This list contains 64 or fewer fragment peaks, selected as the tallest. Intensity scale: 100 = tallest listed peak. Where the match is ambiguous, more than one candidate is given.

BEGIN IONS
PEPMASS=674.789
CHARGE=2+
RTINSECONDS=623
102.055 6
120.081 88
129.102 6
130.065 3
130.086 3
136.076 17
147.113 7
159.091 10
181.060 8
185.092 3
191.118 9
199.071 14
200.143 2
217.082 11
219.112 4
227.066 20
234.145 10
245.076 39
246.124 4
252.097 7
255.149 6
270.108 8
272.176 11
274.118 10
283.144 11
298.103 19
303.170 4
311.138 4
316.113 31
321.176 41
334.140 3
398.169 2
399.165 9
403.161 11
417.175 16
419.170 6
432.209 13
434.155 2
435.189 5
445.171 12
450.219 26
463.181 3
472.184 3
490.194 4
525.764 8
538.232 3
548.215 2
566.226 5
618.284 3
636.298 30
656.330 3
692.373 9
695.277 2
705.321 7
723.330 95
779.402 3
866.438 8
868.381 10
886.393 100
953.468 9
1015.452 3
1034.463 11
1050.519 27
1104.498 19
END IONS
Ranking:
1) EDAFYSWESSK (99%)
Monoisotopic mass: 1347.5619 Da
Explained intensity: 79%
Bond coverage: 9 of 10
Residues whose order the peaks leave open: E1-D2
Fragment ions:
147.11 y1
234.15 y2
321.18 y3
450.22 y4
636.30 y5
723.33 y6
886.39 y7
1104.50 y9
245.08 b2
316.11 b3
463.18 b4
129.10 y1-H2O
130.09 y1-NH3
303.17 y3-H2O
432.21 y4-H2O
618.28 y5-H2O
705.32 y6-H2O
868.38 y7-H2O
435.19 y7-NH3²⁺
1015.45 y8-H2O
227.07 b2-H2O
298.10 b3-H2O
445.17 b4-H2O
102.06 a1
217.08 a2
191.12 internal AF-CO
219.11 internal AF
246.12 internal SW-CO
274.12 internal SW
283.14 internal FY-CO
311.14 internal FY
334.14 internal DAF
398.17 internal FYS
403.16 internal SWE
490.19 internal SWES
566.23 internal YSWE
120.08 imm(F)
136.08 imm(Y)
159.09 imm(W)

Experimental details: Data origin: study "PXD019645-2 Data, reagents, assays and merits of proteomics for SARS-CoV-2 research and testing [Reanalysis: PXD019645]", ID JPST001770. Cleaved with trypsin. What were the spectra measured on? Orbitrap Fusion Lumos.